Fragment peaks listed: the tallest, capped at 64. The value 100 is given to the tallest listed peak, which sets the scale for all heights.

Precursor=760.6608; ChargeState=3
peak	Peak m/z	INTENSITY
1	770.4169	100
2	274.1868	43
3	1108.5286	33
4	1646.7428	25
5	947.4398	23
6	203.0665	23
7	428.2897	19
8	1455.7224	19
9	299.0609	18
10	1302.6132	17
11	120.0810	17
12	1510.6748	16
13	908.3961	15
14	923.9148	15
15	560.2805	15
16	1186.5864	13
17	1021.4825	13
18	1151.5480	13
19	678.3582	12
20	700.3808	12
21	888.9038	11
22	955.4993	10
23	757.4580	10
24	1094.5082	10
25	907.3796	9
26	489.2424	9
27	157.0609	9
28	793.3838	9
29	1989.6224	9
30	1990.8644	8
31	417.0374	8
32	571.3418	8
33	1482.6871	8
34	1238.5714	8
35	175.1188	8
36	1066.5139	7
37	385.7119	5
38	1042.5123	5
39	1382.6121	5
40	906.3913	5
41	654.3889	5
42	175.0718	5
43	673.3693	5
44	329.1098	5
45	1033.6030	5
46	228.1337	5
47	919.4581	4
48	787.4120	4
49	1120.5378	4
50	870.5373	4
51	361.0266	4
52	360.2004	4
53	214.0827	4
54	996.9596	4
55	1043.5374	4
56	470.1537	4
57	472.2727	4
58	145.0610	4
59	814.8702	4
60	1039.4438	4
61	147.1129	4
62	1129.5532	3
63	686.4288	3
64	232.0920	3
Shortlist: {"SDSGSAEGSAEGHSLDDFAADVR": "99%"}
Modifications: none
Formula: C91H138N28O41
Calculated mass: 2278.9574 Da
Mass error: +1.4 ppm
Matched intensity: 34%
Backbone bonds with an ion: 11 of 22
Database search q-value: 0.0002
Protein: Ral GTPase-activating protein subunit beta isoform X1 (LOC113503577, A0A7E5WMQ0)
Measured neutral mass: 2278.961 Da
Order not shown by the fragments: S1-D2, G4-S5, A6-E7, G8-E11, G12-H13, L15-D16, F18-D21
Annotation: 120.0810 imm. F, 175.0718 a(2), 175.1188 y(1), 203.0665 b(2), 214.0827 internal SGS-H2O, 232.0920 internal SGS, 274.1868 y(2), 329.1098 b(4)-H2O, 678.3582 y(6), 793.3838 y(7), 814.8702 y(16)-H2O++, 923.9148 y(18)++, 1021.4825 y(9), 1039.4438 y(21)++, 1108.5286 y(10), 1302.6132 y(12), 1646.7428 y(16), 1990.8644 y(20)

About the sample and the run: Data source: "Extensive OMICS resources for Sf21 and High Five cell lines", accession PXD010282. Species listed for the study: Spodoptera frugiperda and Trichoplusia ni. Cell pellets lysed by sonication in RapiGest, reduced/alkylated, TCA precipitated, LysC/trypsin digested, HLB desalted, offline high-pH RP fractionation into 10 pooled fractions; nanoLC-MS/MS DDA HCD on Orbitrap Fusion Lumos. Experimental condition: strain: High Five; material: cells; extract: tryptic peptides, high pH reversed-phase prefractionated; method: MaxQuant Andromeda peak list, HCD FTMS. Protease for the digest: trypsin. Note that fragments of known charge are reported as if singly charged.